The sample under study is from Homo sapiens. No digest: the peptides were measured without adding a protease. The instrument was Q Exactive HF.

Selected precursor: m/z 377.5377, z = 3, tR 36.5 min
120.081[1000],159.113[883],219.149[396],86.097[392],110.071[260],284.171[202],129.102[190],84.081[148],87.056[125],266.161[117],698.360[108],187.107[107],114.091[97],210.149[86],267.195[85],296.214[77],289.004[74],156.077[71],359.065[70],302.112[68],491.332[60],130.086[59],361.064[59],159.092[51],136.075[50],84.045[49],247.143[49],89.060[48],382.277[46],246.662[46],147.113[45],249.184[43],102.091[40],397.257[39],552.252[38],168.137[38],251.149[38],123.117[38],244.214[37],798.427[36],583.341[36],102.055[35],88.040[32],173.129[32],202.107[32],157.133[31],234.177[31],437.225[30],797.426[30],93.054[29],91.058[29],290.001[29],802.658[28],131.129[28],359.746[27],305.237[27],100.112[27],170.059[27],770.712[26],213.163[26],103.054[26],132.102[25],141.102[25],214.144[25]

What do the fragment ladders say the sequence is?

The precursor is at m/z 377.5377, its charge is 3+, and its neutral mass is 1129.591 Da.

y series from the C-terminal end, starting value H2O + H+ (19.018):
y1 147.113: +128.095 = K
y2 284.171: +137.058 = H
y3 397.257: +113.086 = L/I
y4 583.341: +186.084 = W
y5 698.360: +115.019 = D
y6 797.426: +99.066 = V
Step from the last y ion to MH+: 333.17 = a gap of unknown composition

Together the steps give (333.17 Da)VDWLHK, with each open stretch written as its mass. Mass does not tell L from I, so L stands for either.

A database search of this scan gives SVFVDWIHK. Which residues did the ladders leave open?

SVF weighs 333.169, for the gap of 333.17.
Peptide mass: 1129.592 Da (calculated).

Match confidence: 0.99
Assignments: [(84.081, "K-NH3 immonium"), (86.097, "L/I immonium"), (88.040, "D immonium"), (110.071, "H immonium"), (120.081, "F immonium"), (129.102, "y1-H2O"), (130.086, "y1-NH3"), (147.113, "y1"), (159.092, "W immonium"), (159.113, "a2"), (187.107, "b2"), (219.149, "VF-CO internal"), (247.143, "VF internal"), (251.149, "IH internal"), (266.161, "y2-H2O"), (284.171, "y2"), (302.112, "DW internal"), (397.257, "y3"), (552.252, "DWIH internal"), (583.341, "y4"), (698.360, "y5"), (797.426, "y6")]